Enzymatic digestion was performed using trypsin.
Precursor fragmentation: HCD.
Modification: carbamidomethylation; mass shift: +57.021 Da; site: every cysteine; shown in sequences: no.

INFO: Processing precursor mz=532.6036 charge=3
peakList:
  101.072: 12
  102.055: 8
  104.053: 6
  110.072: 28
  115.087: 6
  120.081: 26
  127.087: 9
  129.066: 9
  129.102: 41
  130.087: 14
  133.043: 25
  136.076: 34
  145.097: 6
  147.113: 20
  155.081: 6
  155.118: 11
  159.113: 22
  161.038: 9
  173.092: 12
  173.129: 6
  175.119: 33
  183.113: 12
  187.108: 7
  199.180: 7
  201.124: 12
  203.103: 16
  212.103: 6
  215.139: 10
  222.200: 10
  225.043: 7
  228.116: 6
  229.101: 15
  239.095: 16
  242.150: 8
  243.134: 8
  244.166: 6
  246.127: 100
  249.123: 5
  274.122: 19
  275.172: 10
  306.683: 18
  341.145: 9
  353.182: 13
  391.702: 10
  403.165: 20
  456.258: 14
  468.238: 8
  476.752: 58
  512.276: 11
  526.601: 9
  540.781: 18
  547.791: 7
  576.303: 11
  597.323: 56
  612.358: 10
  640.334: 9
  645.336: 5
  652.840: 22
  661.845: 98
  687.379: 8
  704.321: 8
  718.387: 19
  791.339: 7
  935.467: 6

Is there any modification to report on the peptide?
The answer is no.

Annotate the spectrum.
175.119 -> y_1, 456.258 -> y_4, 612.358 -> y_5, 306.683 -> y_5 2+, 476.752 -> y_8 2+, 540.781 -> y_9 2+, 597.323 -> y_10 2+, 661.845 -> y_11 2+, 718.387 -> y_12 2+, 274.122 -> b_2, 403.165 -> b_3, 935.467 -> y_8-NH3, 468.238 -> y_8-NH3 2+, 652.840 -> y_11-H2O 2+, 133.043 -> a_1, 246.127 -> a_2, 526.601 -> prec-H2O 3+, 215.139 -> internal-LE-CO, 242.150 -> internal-LQ, 243.134 -> internal-LE, 341.145 -> internal-PQD, 101.072 -> immonium Q, 102.055 -> immonium E

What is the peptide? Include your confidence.
CLELQPQDRPPSR (prob. 0.99)

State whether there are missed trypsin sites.
No site was missed.

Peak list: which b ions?
b2 and b3.